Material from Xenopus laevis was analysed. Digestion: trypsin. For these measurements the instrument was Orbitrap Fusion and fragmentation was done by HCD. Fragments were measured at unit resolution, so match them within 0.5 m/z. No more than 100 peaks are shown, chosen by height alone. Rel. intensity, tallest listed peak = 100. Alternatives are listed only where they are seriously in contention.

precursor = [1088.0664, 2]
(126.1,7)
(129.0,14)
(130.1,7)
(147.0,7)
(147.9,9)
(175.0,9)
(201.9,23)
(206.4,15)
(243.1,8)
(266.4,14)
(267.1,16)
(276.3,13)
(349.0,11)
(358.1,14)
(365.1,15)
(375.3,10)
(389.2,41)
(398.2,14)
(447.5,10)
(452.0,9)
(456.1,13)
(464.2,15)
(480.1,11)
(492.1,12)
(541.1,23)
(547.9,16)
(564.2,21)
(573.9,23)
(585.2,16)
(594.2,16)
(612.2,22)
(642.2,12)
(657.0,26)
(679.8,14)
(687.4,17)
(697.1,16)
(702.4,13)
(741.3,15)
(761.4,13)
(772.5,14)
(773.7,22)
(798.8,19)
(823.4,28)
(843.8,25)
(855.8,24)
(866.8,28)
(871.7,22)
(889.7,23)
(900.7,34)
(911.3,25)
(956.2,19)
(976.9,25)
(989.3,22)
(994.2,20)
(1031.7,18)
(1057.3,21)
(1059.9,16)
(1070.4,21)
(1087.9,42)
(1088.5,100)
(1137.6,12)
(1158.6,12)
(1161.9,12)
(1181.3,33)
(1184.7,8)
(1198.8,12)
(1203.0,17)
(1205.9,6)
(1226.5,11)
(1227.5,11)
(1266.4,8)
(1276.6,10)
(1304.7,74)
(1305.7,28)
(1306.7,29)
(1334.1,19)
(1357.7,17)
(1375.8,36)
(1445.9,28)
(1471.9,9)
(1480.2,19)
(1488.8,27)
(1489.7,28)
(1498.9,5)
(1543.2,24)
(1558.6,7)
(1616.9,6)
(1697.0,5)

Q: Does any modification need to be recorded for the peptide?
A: No, none.

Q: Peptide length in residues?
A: 20 residues.

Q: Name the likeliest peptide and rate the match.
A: {"ISEQTQLAPSTAEPHPVLEK": "99%"}

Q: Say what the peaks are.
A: 1304.7 y12, 389.2 y3, 1375.8 y13, 1305.7 y12 M+1, 1489.7 y14 M+1, 1488.8 y14, 541.1 b5-18, 1031.7 y19^2, 1357.7 y13-18, 687.4 b6, 585.2 y5, 129.0 y1-18, 772.5 a7, 276.3 y2, 147.0 y1, 1616.9 y15